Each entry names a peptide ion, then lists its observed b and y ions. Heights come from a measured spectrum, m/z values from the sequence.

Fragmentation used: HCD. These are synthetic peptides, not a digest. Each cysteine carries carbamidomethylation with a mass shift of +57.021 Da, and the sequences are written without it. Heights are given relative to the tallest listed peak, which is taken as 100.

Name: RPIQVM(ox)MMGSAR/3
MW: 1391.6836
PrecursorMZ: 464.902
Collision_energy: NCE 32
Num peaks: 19
175.119 22 y1
246.156 4 y2
248.156 14 b4++
254.161 13 b2
261.129 2 y5++
297.690 9 b5++
333.188 6 y3
367.245 26 b3
371.207 15 b6++
390.210 100 y4
436.728 2 b7++
495.304 55 b4
521.250 60 y5
594.372 55 b5
652.291 61 y6
741.408 25 b6
799.326 8 y7
872.448 9 b7
898.394 2 y8

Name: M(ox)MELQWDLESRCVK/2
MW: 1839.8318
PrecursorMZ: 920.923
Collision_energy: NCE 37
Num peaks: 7
279.083 100 b2
408.126 92 b3
649.345 45 y5
891.472 72 y7
1006.499 55 y8
1192.578 97 y9
1320.636 47 y10

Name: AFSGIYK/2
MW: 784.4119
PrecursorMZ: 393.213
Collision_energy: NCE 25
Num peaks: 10
147.113 5 y1
219.113 18 b2
284.160 1 y5++
306.145 1 b3
310.176 20 y2
357.695 4 y6++
423.260 2 y3
480.282 10 y4
567.314 100 y5
714.382 18 y6

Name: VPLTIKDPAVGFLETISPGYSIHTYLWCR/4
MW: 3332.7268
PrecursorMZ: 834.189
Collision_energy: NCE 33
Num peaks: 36
175.119 13 y1
197.128 9 b2
310.213 3 b3
335.150 7 y2
518.245 14 y7++
518.250 14 y12+++
521.229 11 y3
547.261 3 y13+++
574.787 3 y8++
618.303 8 y9++
619.861 5 b12++
634.313 7 y4
676.403 8 b13++
699.835 5 y10++
728.346 12 y11++
776.872 100 y12++
797.376 15 y5
820.388 86 y13++
856.430 3 y22+++
876.930 19 y14++
898.424 17 y6
927.454 21 y15++
938.509 4 b26+++
991.975 18 y16++
1035.483 26 y7
1046.542 4 y27+++
1048.517 6 y17++
1091.646 7 b11
1093.591 4 b21++
1148.567 10 y8
1150.562 4 y19++
1235.599 12 y9
1235.615 12 y21++
1238.714 7 b12
1552.737 14 y12
1639.769 5 y13

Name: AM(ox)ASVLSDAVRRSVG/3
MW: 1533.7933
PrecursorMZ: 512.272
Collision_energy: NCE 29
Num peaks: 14
175.108 1 y2
219.080 13 b2
290.117 3 b3
372.727 8 y7++
377.149 1 b4
418.241 1 y4
430.241 1 y8++
473.757 4 y9++
530.299 10 y10++
579.833 9 y11++
623.349 32 y12++
658.868 100 y13++
732.385 3 y14++
744.448 1 y7

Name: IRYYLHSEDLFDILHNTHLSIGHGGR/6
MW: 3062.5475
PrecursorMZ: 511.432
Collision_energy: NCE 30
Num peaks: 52
175.119 2 y1
213.614 6 y4++
232.140 1 y2
242.125 6 y5++
266.152 1 y8+++
270.192 1 b2
289.162 14 y3
298.663 3 b4++
298.667 3 y6++
311.836 1 b7+++
311.839 1 y9+++
342.183 10 y7++
383.535 2 y11+++
398.725 7 y8++
423.735 7 b6++
426.221 8 y4
429.222 31 y12+++
433.256 1 b3
466.916 18 y13+++
467.251 25 b7++
467.254 25 y9++
483.242 27 y5
504.611 5 y14+++
517.778 4 y10++
531.772 6 b8++
542.953 15 y15+++
574.800 13 y11++
589.285 100 b9++
591.976 4 y16+++
596.319 15 b4
596.326 15 y6
643.329 12 y12++
645.828 29 b10++
668.013 1 y18+++
677.343 2 b16+++
683.358 22 y7
699.871 7 y13++
709.403 15 b5
711.025 1 b17+++
711.027 1 y19+++
719.362 3 b11++
776.875 29 b12++
796.442 7 y8
813.927 1 y15++
833.417 1 b13++
846.462 6 b6
887.461 1 y16++
933.494 2 b7
933.501 2 y9
1034.549 2 y10
1148.592 1 y11
1177.564 2 b9

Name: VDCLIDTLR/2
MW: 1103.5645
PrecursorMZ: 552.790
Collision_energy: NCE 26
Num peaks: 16
175.119 4 y1
215.103 26 b2
288.203 4 y2
375.133 43 b3
389.251 13 y3
445.742 42 y7++
488.217 14 b4
503.255 6 y8++
504.278 63 y4
601.301 5 b5
617.362 100 y5
716.328 1 b6
730.446 53 y6
817.376 1 b7
890.476 49 y7
1005.503 33 y8

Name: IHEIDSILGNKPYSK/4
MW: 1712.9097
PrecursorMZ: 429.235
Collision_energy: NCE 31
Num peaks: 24
147.113 14 y1
199.108 4 y3++
234.145 14 y2
251.150 19 b2
302.840 7 y8+++
304.656 1 b5++
311.682 4 y5++
348.172 3 b6++
368.703 9 y6++
380.193 32 b3
397.208 79 y3
397.214 79 y7++
453.756 100 y8++
493.277 11 b4
494.261 44 y4
494.265 44 b13+++
510.298 4 y9++
608.304 14 b5
622.356 10 y5
695.336 35 b6
736.399 7 y6
793.420 24 y7
808.420 8 b7
906.504 2 y8

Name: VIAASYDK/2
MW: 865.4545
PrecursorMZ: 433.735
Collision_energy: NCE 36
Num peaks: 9
147.113 39 y1
213.160 33 b2
262.140 100 y2
284.197 5 b3
425.203 44 y3
512.235 55 y4
583.272 32 y5
654.309 88 y6
767.393 12 y7

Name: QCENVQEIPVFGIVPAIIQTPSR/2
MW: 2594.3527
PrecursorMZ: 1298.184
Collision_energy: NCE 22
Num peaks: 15
175.119 8 y1
262.151 5 y2
359.204 26 y3
460.251 11 y4
588.310 19 y5
701.394 23 y6
982.568 100 y9
1001.436 49 b8
1081.636 39 y10
1251.742 17 y12
1344.625 13 b11
1398.810 16 y13
1514.731 15 b13
1594.932 46 y15
1613.799 36 b14